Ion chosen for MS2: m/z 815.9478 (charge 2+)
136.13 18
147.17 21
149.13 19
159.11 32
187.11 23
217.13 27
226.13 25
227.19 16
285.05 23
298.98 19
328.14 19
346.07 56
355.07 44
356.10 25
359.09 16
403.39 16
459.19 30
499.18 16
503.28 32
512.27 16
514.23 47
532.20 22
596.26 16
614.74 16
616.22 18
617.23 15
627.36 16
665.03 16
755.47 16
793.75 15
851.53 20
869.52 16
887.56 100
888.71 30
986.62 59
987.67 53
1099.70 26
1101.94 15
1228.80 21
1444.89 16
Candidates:
  SVSEEIVGTLLDQIK 99%
Modifications: none
Organism: Ruminiclostridium cellulolyticum
Identified fragments:
147.17  y1
159.11  a2
187.11  b2
403.39  b4
503.28  y4
514.23  b5-H2O
532.20  b5
614.74  y11 2+
627.36  b6-H2O
869.52  y8-H2O
887.56  y8
888.71  y8 isotope
986.62  y9
1099.70  y10
1228.80  y11
1444.89  y13

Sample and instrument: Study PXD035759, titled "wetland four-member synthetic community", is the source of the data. Recorded for this sample: organism: Ruminiclostridium cellulolyticum + Desulfovibrio vulgaris + Methanospirillum hungatei + Methanosaeta concilii; strain: H10 + Hildenborough + JF-1 + GP6; material: cells (quad-culture cell pellet); medium: modified VM medium with 10 g/L cellulose. The digest was prepared with trypsin. Mass spectrometer: LTQ Orbitrap Elite. Fragmentation method: HCD. Fragment tolerance: 0.5 m/z.